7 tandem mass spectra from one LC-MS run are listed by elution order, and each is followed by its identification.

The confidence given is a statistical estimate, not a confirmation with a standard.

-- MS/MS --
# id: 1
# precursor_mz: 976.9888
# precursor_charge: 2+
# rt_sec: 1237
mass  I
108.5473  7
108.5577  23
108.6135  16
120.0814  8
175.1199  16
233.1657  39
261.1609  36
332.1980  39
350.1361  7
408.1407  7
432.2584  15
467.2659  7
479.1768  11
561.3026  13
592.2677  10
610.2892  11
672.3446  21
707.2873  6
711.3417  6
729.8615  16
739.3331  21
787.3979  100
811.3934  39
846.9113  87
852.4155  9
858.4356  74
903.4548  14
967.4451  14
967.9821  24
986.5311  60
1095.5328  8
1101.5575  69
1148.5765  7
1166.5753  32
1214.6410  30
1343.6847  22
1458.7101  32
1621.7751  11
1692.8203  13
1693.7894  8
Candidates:
* FIAYDEIDKAPEEKER | 0.99
Marked peaks:
y(6)+	787.3979
y(14)++	846.9113
y(7)+	858.4356
y(9)+	1101.5575
y(8)+	986.5311
b(3)+	332.1980
a(2)+	233.1657
y(13)++	811.3934
b(2)+	261.1609
b(10)+	1166.5753
y(12)+	1458.7101
y(10)+	1214.6410
prec-H2O++	967.9821
y(11)+	1343.6847
y(11)++	672.3446
b(6)+	739.3331
y(12)++	729.8615
y(1)+	175.1199
y(3)+	432.2584
y(15)++	903.4548
b(8)+	967.4451
y(14)+	1692.8203
y(4)+	561.3026
y(13)+	1621.7751
b(5)+	610.2892
int. AYDE	479.1768
b(7)+	852.4155
b(9)+	1095.5328
imm. F	120.0814
int. AYD	350.1361
b(10)-H2O+	1148.5765
int. YDE	408.1407
a(6)+	711.3417

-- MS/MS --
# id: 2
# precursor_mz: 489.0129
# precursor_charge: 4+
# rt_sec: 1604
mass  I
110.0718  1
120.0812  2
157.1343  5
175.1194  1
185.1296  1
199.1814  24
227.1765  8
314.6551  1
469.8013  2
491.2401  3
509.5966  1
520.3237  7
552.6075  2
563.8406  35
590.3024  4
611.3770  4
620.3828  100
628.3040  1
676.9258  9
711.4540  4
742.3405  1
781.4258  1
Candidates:
* AILEGRPIDVFNHGQMR | 0.90
Marked peaks:
a(2)+	157.1343
y(15)+++	590.3024
y(4)+	491.2401
imm. F	120.0812
y(14)+++	552.6075
y(1)+	175.1194
b(2)+	185.1296
y(6)+	742.3405
y(5)++	314.6551
y(5)+	628.3040
y(13)+++	509.5966
imm. H	110.0718

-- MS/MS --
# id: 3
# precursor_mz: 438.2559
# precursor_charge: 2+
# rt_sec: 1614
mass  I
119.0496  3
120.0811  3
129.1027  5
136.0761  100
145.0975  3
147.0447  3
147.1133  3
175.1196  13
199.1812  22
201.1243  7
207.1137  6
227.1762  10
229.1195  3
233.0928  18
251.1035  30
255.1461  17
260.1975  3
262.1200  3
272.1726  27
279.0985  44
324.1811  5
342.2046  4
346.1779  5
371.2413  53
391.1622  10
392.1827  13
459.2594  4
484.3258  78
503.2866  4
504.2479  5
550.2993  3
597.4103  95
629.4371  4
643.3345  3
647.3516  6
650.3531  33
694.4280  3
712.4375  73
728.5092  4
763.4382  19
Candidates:
* YDLLVPR | 0.99
Marked peaks:
imm. Y	136.0761
y(5)+	597.4103
y(4)+	484.3258
y(6)+	712.4375
y(3)+	371.2413
b(2)+	279.0985
a(2)+	251.1035
y(2)+	272.1726
int. LL-CO	199.1812
y(2)-NH3+	255.1461
y(1)+	175.1196
b(3)+	392.1827
int. LL	227.1762
int. DL-CO	201.1243
int. DLL	342.2046
y(6)-H2O+	694.4280
int. DL	229.1195

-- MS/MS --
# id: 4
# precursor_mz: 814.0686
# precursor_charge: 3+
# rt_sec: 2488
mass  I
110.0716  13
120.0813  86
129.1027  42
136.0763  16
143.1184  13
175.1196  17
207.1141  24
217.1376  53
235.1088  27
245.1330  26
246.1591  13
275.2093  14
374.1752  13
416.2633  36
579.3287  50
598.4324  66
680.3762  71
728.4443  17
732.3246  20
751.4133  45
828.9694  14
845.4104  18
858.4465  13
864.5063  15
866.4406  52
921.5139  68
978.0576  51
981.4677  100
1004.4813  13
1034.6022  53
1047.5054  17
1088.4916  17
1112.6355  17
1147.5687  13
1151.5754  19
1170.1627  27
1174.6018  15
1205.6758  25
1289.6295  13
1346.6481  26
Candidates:
* FSLSLFHGDGLDGLDDATYAVAR | 0.99
Marked peaks:
y(9)+	981.4677
imm. F	120.0813
y(6)+	680.3762
y(8)+	866.4406
y(5)+	579.3287
y(7)+	751.4133
y(4)+	416.2633
b(2)+	235.1088
b(13)+	1346.6481
a(2)+	207.1141
y(11)+	1151.5754
y(1)+	175.1196
imm. Y	136.0763
b(11)+	1174.6018
imm. H	110.0716
b(9)+	1004.4813
b(12)+	1289.6295
y(2)+	246.1591
Probable second peptide in the scan: MLETAGEIADGVLINASNPKDFEAAVPLIKK/4 at m/z 814.44, with b(2)+ 245.1330, y(2)+ 275.2093, b(3)+ 374.1752, y(5)+ 598.4324, b(7)+ 732.3246, b(8)+ 845.4104, b(11)+ 1088.4916

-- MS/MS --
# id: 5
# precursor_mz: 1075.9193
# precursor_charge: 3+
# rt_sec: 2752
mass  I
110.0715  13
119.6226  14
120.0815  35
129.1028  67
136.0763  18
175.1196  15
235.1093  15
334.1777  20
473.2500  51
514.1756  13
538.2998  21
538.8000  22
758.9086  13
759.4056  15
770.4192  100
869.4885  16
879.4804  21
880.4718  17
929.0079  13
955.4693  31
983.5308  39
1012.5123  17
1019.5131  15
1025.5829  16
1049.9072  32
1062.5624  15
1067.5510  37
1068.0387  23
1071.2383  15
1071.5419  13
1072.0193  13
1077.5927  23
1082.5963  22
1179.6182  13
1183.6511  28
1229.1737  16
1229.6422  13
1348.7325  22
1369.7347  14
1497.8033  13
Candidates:
* SFVLKEPDRMVVDLVGAWTVNVPTVPSNR | 0.90
Marked peaks:
y(7)+	770.4192
y(4)+	473.2500
y(9)+	983.5308
imm. F	120.0815
y(11)+	1183.6511
y(20)++	1077.5927
y(10)+	1082.5963
b(3)+	334.1777
y(8)+	869.4885
y(1)+	175.1196
b(2)+	235.1093
b(13)++ M+1	759.4056
y(12)+	1369.7347
b(17)++	929.0079
y(14)+	1497.8033
b(13)++	758.9086

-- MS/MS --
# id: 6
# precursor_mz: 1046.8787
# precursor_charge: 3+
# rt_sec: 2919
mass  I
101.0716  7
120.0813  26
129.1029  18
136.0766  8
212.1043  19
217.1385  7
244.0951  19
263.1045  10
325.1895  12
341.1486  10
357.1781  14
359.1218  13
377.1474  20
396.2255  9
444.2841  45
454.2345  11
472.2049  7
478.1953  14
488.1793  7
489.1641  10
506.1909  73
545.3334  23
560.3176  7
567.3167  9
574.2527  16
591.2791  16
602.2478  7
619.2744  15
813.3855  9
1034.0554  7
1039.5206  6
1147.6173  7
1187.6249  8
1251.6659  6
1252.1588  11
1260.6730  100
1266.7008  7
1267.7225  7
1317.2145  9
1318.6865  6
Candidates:
* FDNEIPENILMDANQKFYANLITPLSK | 0.90
Marked peaks:
y(22)++	1260.6730
b(4)+	506.1909
y(4)+	444.2841
imm. F	120.0813
y(5)+	545.3334
b(3)+	377.1474
int. NE	244.0951
y(1)-H2O+	129.1029
a(5)+	591.2791
b(5)+	619.2744
a(4)+	478.1953
int. NEI	357.1781
int. DNE	359.1218
y(22)-NH3++	1252.1588
int. NEIP	454.2345
b(4)-NH3+	489.1641
int. PEN	341.1486
b(2)+	263.1045
int. PENIL	567.3167
y(23)++	1317.2145
imm. Y	136.0766
b(5)-NH3+	602.2478
y(18)++	1034.0554
imm. Q	101.0716
y(20)++	1147.6173
y(11)+	1266.7008
int. DNEI	472.2049
b(4)-H2O+	488.1793
y(22)-H2O++	1251.6659

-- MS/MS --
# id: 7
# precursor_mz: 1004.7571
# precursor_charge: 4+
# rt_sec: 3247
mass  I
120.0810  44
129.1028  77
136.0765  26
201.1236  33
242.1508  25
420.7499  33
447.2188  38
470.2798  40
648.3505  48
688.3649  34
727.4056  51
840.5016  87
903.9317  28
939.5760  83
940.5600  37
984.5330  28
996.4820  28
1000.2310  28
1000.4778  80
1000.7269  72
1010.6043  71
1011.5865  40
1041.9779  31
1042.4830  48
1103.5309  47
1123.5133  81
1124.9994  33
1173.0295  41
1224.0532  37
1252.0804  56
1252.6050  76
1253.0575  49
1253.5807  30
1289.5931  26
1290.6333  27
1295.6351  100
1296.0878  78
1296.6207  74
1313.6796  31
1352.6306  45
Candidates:
* LRTQIDIVASESLSGTVYFEMGDTIWGKDDGALGADGK | 0.90
Marked peaks:
b(7)+	840.5016
b(8)+	939.5760
y(21)++	1123.5133
prec-NH3++++	1000.4778
y(1)-H2O+	129.1028
prec-NH3++++ M+1	1000.7269
b(9)+	1010.6043
y(24)++	1252.0804
b(6)+	727.4056
b(12)-H2O++	648.3505
y(20)++ M+1	1042.4830
y(12)+	1103.5309
imm. F	120.0810
y(22)++	1173.0295
b(8)++	470.2798
y(5)+	447.2188
y(8)+	688.3649
int. SL	201.1236
b(7)++	420.7499
y(20)++	1041.9779
y(18)++	903.9317
prec-H2O++++	1000.2310
b(37)+++	1290.6333
imm. Y	136.0765
y(13)+	1289.5931
int. QI	242.1508

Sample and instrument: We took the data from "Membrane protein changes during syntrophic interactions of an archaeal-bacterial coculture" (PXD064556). Species in the dataset: Nitratidesulfovibrio vulgaris str. Hildenborough and Methanococcus maripaludis S2. Recorded for this sample: material: whole cells; medium: CCMA medium, anaerobic, 37 °C; time: stationary phase. Cleavage enzyme: trypsin. Setup: Orbitrap Exploris 480, HCD.